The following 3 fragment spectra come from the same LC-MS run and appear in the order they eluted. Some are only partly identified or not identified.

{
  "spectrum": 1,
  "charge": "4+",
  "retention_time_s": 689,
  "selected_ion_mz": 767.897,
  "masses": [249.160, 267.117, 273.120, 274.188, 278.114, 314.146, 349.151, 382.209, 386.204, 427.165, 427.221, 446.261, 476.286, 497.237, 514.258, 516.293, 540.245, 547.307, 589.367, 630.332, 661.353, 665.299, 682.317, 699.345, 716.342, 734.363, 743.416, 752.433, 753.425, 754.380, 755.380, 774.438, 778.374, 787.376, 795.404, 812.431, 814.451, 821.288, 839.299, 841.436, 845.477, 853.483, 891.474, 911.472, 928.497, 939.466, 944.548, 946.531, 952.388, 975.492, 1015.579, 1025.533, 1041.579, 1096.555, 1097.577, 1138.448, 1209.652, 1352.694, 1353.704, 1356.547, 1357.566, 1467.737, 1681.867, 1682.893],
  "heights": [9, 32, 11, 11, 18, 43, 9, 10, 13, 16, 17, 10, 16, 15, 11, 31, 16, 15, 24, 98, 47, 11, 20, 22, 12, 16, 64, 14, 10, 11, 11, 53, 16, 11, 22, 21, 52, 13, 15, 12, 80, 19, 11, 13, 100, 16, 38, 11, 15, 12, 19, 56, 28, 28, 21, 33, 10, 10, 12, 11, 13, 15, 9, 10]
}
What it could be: unidentified
Part of the spectrum fits: SGESEDSFIADFAVALNTGEIK/3 at m/z 767.37, with y4 (446.261), y5 (547.307), y6 (661.353), y7 (774.438), y8 (845.477), b9 (952.388), y10 (1015.579), b11 (1138.448)

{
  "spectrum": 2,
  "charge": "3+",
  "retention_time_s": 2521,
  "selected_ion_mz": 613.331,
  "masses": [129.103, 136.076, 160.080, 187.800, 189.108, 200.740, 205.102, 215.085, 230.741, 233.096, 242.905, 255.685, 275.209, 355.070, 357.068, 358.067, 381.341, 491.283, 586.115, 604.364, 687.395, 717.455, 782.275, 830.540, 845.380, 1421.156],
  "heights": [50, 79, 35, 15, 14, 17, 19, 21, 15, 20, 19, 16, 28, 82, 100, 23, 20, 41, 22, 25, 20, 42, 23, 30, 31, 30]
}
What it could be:
1) MTAQLDNAYILLTDKK [fairly confident]
Theoretical neutral mass: 1836.9655 Da; Source protein: Chaperonin GroEL (groEL, P42383)
Explained peaks: Y immonium (136.076), y1-H2O (129.103), y6 (717.455), y4 (491.283), b8 (845.380), y7 (830.540), y2 (275.209), y5 (604.364), b2-H2O (215.085), b2 (233.096), a2 (205.102)

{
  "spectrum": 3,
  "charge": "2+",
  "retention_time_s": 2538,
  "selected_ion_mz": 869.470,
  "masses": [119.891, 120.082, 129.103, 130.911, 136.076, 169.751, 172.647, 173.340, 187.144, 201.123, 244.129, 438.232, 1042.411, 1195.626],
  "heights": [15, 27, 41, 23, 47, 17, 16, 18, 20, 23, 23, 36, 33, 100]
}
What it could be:
1) GVSLSVSSLDLEIGFSK [tentative]
Explained peaks: y11 (1195.626), a2 (129.103), y4 (438.232), F immonium (120.082), internal SL (201.123), b3 (244.129)

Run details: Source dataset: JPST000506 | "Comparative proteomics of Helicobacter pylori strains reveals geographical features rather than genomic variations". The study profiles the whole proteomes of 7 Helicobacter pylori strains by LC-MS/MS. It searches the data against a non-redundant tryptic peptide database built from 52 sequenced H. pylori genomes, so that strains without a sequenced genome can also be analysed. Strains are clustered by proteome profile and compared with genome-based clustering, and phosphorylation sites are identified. The sample: organism: Helicobacter pylori. The protein sample was treated with trypsin for digestion.